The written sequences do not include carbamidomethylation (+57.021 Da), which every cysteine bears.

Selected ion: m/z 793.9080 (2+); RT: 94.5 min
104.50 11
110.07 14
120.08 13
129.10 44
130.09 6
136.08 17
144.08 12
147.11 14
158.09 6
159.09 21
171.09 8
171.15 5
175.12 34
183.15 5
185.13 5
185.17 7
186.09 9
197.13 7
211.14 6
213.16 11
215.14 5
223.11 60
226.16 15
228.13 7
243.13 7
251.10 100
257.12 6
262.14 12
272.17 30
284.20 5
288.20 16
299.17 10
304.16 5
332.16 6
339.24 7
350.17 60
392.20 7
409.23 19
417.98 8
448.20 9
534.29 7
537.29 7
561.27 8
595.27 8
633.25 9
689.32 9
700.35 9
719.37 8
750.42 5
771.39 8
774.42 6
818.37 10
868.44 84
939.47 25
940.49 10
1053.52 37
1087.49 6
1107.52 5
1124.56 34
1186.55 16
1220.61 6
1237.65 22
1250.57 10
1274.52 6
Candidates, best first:
1. SYVLANAPAYQHPR - secure
Mods: none
Formula: C72H107N21O20
Theoretical neutral mass: 1585.8001 Da
Mass error: +0.8 ppm
Matched intensity: 62%
Bond coverage: 11 of 13
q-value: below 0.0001
Protein: AMP-binding enzyme (L490_0926, A0ABR4RGJ8)
Stretches of unproven order: S1-Y2, N6-A7
Peak identities:
  110.07 immonium H
  136.08 immonium Y
  158.09 y1-NH3
  175.12 y1
  185.13 int LA
  185.17 int VL-CO
  186.09 int AN
  213.16 int VL
  223.11 a2
  251.10 b2
  257.12 int ANA
  272.17 y2
  284.20 int VLA
  299.17 int LAN
  332.16 b3-H2O
  350.17 b3
  392.20 y3-NH3
  409.23 y3
  534.29 b5
  537.29 y4
  700.35 y5
  719.37 b7
  771.39 y6
  868.44 y7
  1053.52 y9
  1124.56 y10
  1237.65 y11

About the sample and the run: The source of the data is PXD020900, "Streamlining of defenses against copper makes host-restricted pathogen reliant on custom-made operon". organism=Bordetella bronchiseptica. Sample conditions: material: cells; medium: Stainer-Scholte medium. The digestion used trypsin. Measurements were performed with Q Exactive as the instrument.